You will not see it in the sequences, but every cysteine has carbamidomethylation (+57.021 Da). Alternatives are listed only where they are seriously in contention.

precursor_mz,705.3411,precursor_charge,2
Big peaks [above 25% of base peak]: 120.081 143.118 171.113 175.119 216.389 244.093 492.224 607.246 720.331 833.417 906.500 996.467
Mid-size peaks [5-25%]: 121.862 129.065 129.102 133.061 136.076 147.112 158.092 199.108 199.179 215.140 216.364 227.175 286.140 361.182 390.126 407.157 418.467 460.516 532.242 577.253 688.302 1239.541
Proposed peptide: GIDQYLIDMGER
Assignment confidence: very high, 99%
Runners-up: none found
Modified residues: none; Precursor mass error: +1.4 ppm; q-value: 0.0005; Source protein: Uncharacterized protein (H312_02877, A0A059EXT2); Protein positions: 231-242; Observed mass: 1408.668 Da
Annotation: y7 at 833.42; y4 at 492.22; y6 at 720.33; a2 at 143.12; internal DQ at 244.09; y8 at 996.47; y5 at 607.25; y1 at 175.12; b2 at 171.11; internal LI-CO at 199.18; b5 at 577.25; internal DQY at 407.16; immonium Y at 136.08; b3 at 286.14; y3 at 361.18; y1-NH3 at 158.09; internal LI at 227.18

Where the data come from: Species: Anncaliia algerae. Experimental condition: material: purified polar tubes from germinated spores; extract: sequential extract: 2.5% SDS, then 2.5% SDS with 100 mM DTT. Protease used: trypsin. Acquisition: HCD on Q Exactive HF.